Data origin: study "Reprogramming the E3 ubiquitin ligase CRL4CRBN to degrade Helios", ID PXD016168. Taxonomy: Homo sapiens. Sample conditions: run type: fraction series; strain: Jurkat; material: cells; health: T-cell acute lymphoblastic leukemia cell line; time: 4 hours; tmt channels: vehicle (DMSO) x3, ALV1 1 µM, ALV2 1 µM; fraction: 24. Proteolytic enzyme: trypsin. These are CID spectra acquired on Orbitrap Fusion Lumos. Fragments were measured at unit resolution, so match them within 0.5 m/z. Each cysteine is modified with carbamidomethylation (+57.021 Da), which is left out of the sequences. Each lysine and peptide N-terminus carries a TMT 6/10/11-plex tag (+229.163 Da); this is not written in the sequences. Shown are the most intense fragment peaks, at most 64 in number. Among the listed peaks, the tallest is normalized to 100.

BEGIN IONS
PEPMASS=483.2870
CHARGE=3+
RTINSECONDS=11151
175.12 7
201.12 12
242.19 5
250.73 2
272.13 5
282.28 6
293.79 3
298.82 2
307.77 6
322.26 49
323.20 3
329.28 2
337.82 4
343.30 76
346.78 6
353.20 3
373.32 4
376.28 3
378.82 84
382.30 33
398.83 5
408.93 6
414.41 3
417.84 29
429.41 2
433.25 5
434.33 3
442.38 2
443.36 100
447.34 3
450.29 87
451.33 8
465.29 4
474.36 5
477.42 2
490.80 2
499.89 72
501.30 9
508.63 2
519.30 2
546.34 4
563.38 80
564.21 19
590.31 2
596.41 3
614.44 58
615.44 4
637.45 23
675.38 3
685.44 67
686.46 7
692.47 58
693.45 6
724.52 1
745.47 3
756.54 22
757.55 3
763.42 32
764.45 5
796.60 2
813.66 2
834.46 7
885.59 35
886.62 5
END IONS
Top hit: LASIAAELQFR, 99%
Modifications: only the fixed ones | Calculated mass: 1446.8398 Da | Precursor mass error: -0.4 ppm | Explained intensity: 91% | Bond coverage: 9 of 10 | Taxon: Homo sapiens
Ion assignments: 175.12 = y(1) | 322.26 = y(2) | 343.30 = b(1) or b(5) 2+ | 346.78 = y(5) 2+ | 378.82 = b(6) 2+ | 382.30 = y(6) 2+ | 414.41 = b(2) | 417.84 = y(7) 2+ | 433.25 = y(3)-NH3 | 443.36 = b(7) 2+ | 450.29 = y(3) | 451.33 = y(3) isotope | 474.36 = y(8) 2+ | 499.89 = b(8) 2+ | 501.30 = b(3) | 546.34 = y(4)-NH3 | 563.38 = y(4) | 564.21 = y(4) isotope | 596.41 = b(4)-H2O | 614.44 = b(4) | 615.44 = b(4) isotope | 637.45 = b(10) 2+ | 675.38 = y(5)-NH3 | 685.44 = b(5) | 686.46 = b(5) isotope | 692.47 = y(5) | 693.45 = y(5) isotope | 745.47 = y(6)-H2O | 756.54 = b(6) | 757.55 = b(6) isotope | 763.42 = y(6) | 764.45 = y(6) isotope | 834.46 = y(7) | 885.59 = b(7) | 886.62 = b(7) isotope